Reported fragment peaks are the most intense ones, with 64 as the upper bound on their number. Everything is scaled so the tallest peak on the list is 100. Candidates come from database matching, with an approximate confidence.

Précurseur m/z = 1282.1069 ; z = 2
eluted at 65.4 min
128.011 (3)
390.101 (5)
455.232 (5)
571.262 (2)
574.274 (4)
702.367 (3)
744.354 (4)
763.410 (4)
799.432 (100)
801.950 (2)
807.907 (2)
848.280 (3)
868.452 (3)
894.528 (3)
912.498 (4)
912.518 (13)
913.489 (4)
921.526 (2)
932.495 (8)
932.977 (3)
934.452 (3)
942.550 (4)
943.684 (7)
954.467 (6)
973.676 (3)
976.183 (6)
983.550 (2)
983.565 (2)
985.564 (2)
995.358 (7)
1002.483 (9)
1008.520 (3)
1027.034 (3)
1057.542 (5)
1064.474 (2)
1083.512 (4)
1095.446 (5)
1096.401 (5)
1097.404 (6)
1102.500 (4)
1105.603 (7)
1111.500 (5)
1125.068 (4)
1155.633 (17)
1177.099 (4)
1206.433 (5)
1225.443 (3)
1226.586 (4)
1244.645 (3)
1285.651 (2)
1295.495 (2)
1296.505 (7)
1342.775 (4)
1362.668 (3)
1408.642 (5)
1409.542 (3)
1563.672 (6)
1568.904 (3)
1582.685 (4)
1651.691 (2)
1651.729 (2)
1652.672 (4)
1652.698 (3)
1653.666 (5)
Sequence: (+57.02)-ANC(+57.02)SDNEFTQALTAAIPPESLTR 40%
Measured neutral mass: 2562.199 Da
Matched peaks:
128.011 (3) [none]
390.101 (5) [none]
455.232 (5) [none]
571.262 (2) [none]
574.274 (4) [none]
702.367 (3) [y6]
744.354 (4) [none]
763.410 (4) [none]
799.432 (100) [y7]
801.950 (2) [none]
807.907 (2) [none]
848.280 (3) [b7]
868.452 (3) [none]
894.528 (3) [none]
912.498 (4) [none]
912.518 (13) [y8]
913.489 (4) [none]
921.526 (2) [none]
932.495 (8) [none]
932.977 (3) [none]
934.452 (3) [none]
942.550 (4) [none]
943.684 (7) [none]
954.467 (6) [none]
973.676 (3) [none]
976.183 (6) [none]
983.550 (2) [y9]
983.565 (2) [none]
985.564 (2) [none]
995.358 (7) [b8]
1002.483 (9) [none]
1008.520 (3) [none]
1027.034 (3) [none]
1057.542 (5) [none]
1064.474 (2) [none]
1083.512 (4) [none]
1095.446 (5) [none]
1096.401 (5) [b9]
1097.404 (6) [b9 13C]
1102.500 (4) [none]
1105.603 (7) [none]
1111.500 (5) [none]
1125.068 (4) [none]
1155.633 (17) [y11]
1177.099 (4) [none]
1206.433 (5) [b10-H2O]
1225.443 (3) [none]
1226.586 (4) [none]
1244.645 (3) [none]
1285.651 (2) [none]
1295.495 (2) [b11]
1296.505 (7) [none]
1342.775 (4) [none]
1362.668 (3) [none]
1408.642 (5) [none]
1409.542 (3) [none]
1563.672 (6) [none]
1568.904 (3) [none]
1582.685 (4) [none]
1651.691 (2) [b15]
1651.729 (2) [none]
1652.672 (4) [none]
1652.698 (3) [b15 13C]
1653.666 (5) [none]

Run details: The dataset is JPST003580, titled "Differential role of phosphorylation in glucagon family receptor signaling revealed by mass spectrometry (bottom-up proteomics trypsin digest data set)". The sample was prepared from Homo sapiens. The study asks which C-terminal tail residues of glucagon-family class B1 GPCRs (GCGR, GIPR, GLP-1R) become phosphorylated after agonist stimulation. In this bottom-up dataset, HEK293-derived cells transiently expressing FLAG-tagged GCGR or GIPR were stimulated for 10 min with 1 µM native peptide agonist or DMSO vehicle. In a further GCGR experiment, cells were treated with a biotinylated agonist or antagonist and the receptor was enriched on streptavidin. Receptors were immunoprecipitated or enriched and digested with trypsin for phosphopeptide quantification. Sample details: strain: FreeStyle 293-F; material: cells; treatment: biotinylated GCGR agonist; dose: 1 µM; time: 10 min. Digestion was done with trypsin.